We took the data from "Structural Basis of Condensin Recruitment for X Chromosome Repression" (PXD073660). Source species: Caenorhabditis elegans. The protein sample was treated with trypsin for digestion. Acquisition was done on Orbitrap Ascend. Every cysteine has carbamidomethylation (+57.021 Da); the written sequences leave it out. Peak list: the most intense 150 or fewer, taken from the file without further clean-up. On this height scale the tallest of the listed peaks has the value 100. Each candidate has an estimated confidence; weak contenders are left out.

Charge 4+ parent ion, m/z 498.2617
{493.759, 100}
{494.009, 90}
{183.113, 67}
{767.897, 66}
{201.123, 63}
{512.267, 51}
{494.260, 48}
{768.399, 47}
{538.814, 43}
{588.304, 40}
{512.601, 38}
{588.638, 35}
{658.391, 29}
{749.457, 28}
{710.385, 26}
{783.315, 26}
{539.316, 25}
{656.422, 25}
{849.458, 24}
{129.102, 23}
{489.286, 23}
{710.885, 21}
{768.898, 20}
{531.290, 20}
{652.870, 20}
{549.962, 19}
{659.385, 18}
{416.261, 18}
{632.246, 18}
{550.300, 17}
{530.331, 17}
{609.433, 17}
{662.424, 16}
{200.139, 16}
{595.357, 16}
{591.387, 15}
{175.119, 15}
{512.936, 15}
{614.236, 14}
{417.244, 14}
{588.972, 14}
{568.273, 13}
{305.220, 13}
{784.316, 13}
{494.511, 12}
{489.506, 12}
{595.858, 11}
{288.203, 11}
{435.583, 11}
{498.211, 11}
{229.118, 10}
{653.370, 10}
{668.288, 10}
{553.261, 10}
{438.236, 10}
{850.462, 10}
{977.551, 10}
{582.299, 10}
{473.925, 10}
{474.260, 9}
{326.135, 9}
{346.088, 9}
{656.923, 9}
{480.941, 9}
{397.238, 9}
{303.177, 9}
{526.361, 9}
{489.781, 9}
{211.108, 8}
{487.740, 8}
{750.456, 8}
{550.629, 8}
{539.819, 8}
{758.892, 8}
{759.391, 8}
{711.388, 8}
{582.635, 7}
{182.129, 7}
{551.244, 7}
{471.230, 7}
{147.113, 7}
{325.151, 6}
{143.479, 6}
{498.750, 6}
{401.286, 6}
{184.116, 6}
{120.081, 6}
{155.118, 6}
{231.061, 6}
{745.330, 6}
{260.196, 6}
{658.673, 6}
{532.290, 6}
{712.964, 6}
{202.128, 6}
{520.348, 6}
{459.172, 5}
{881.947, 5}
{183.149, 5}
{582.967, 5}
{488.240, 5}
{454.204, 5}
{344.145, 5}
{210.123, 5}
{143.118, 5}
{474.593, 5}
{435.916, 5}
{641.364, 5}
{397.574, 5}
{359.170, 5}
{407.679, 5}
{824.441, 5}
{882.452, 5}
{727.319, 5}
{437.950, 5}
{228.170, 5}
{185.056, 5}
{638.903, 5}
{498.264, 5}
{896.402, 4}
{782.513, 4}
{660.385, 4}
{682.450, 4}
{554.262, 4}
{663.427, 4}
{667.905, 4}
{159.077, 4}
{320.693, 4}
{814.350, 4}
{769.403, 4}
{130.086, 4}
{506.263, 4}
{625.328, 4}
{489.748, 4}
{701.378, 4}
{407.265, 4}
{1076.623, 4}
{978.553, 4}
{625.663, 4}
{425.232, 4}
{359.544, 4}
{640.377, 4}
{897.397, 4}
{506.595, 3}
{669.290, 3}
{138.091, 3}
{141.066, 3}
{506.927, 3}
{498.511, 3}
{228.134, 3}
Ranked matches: {"QVDLDDDIVKW[+3.9949]KDIQR": "90%"}
Mods: oxidation to kynurenine on W11 | Intensity explained: 68% | Backbone bonds with an ion: 14 of 15 | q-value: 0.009 | Species: Caenorhabditis elegans
What each peak is:
m/z 175.119: y1
m/z 200.139: a2
m/z 201.123: internal DL-28
m/z 202.128: internal DL-28 M+1
m/z 210.123: b2-18
m/z 211.108: b2-17
m/z 228.134: b2
m/z 228.170: internal VK
m/z 229.118: internal DL
m/z 231.061: internal DD
m/z 303.177: y2
m/z 325.151: b3-18
m/z 326.135: b3-17
m/z 344.145: internal DLD
m/z 346.088: internal DDD
m/z 359.544: y8^3
m/z 397.238: y9^3
m/z 397.574: y9^3 M+1
m/z 416.261: y3
m/z 425.232: y6^2
m/z 435.583: y10^3
m/z 435.916: y10^3 M+1
m/z 438.236: b4-18
m/z 459.172: internal DLDD
m/z 473.925: y11^3
m/z 474.260: y11^3 M+1
m/z 474.593: y11^3 M+2
m/z 489.286: y7^2
m/z 493.759: precursor-18^4
m/z 494.009: precursor-17^4
m/z 494.260: precursor-17^4 M+1
m/z 494.511: precursor-17^4 M+2
m/z 498.264: precursor^4
m/z 498.511: precursor^4 M+1
m/z 512.267: y12^3
m/z 512.601: y12^3 M+1
m/z 512.936: y12^3 M+2
m/z 531.290: y4
m/z 532.290: y4 M+1
m/z 538.814: y8^2
m/z 539.316: y8^2 M+1
m/z 539.819: y8^2 M+2
m/z 549.962: y13^3
m/z 550.300: y13^3 M+1
m/z 550.629: y13^3 M+2
m/z 553.261: b5-18
m/z 554.262: b5-18 M+1
m/z 588.304: y14^3
m/z 588.638: y14^3 M+1
m/z 588.972: y14^3 M+2
m/z 595.357: y9^2
m/z 595.858: y9^2 M+1
m/z 652.870: y10^2
m/z 653.370: y10^2 M+1
m/z 659.385: y5
m/z 660.385: y5 M+1
m/z 668.288: b6-18
m/z 669.290: b6-18 M+1
m/z 701.378: y11-18^2
m/z 710.385: y11^2
m/z 710.885: y11^2 M+1
m/z 711.388: y11^2 M+2
m/z 758.892: y12-18^2
m/z 759.391: y12-18^2 M+1
m/z 767.897: y12^2
m/z 768.399: y12^2 M+1
m/z 768.898: y12^2 M+2
m/z 769.403: y12^2 M+3
m/z 783.315: b7-18
m/z 784.316: b7-18 M+1
m/z 824.441: y13^2
m/z 849.458: y6
m/z 850.462: y6 M+1
m/z 881.947: y14^2
m/z 882.452: y14^2 M+1
m/z 896.402: b8-18
m/z 897.397: b8-18 M+1
m/z 977.551: y7
m/z 978.553: y7 M+1
m/z 1076.623: y8